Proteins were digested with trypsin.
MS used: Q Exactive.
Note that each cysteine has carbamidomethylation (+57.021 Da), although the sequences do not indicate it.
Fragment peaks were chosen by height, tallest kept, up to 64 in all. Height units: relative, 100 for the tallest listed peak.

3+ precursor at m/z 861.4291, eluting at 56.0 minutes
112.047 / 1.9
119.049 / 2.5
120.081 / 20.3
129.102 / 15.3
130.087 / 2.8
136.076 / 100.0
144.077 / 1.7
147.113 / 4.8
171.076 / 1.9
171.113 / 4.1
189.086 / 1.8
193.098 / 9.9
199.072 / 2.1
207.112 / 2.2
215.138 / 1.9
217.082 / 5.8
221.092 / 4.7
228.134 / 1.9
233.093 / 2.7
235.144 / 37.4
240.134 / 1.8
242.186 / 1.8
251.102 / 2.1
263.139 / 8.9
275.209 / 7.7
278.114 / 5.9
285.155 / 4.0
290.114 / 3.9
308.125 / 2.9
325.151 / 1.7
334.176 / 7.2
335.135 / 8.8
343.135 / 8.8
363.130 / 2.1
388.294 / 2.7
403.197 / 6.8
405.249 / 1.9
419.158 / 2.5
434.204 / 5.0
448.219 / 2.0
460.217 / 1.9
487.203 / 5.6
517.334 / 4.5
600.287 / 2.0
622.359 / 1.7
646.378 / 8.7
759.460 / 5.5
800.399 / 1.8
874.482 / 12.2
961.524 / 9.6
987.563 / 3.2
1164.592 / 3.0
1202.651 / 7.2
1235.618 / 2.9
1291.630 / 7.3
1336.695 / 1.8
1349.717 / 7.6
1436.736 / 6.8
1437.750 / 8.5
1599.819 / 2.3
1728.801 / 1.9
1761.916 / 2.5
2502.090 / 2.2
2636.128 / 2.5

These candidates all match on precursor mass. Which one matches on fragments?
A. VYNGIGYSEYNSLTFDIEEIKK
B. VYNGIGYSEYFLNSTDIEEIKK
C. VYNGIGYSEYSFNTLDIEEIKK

Option: C; peptide: VYNGIGYSEYSFNTLDIEEIKK.

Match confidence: confident, 99%
Peak annotations: immonium F = 120.081 | y1-H2O = 129.102 | y1-NH3 = 130.087 | immonium Y = 136.076 | y1 = 147.113 | int GI = 171.113 | int SE-CO = 189.086 | int GY-CO = 193.098 | int SE-H2O = 199.072 | int TL = 215.138 | int SE = 217.082 | int GY = 221.092 | int GIG = 228.134 | int YS-H2O = 233.093 | a2 = 235.144 | int IK = 242.186 | int YS = 251.102 | b2 = 263.139 | y2 = 275.209 | int YN = 278.114 | int NGI = 285.155 | int GYS-H2O = 290.114 | int GYS = 308.125 | int IGY = 334.176 | int YNG = 335.135 | y3 = 388.294 | b4 = 434.204 | int YNGI = 448.219 | int DIEE = 487.203 | y4 = 517.334 | y5 = 646.378 | y6 = 759.460 | y7 = 874.482 | y8 = 987.563 | y10 = 1202.651 | parent²⁺ = 1291.630 | y11 = 1349.717 | y12 = 1436.736 | y12 isotope = 1437.750 | y13 = 1599.819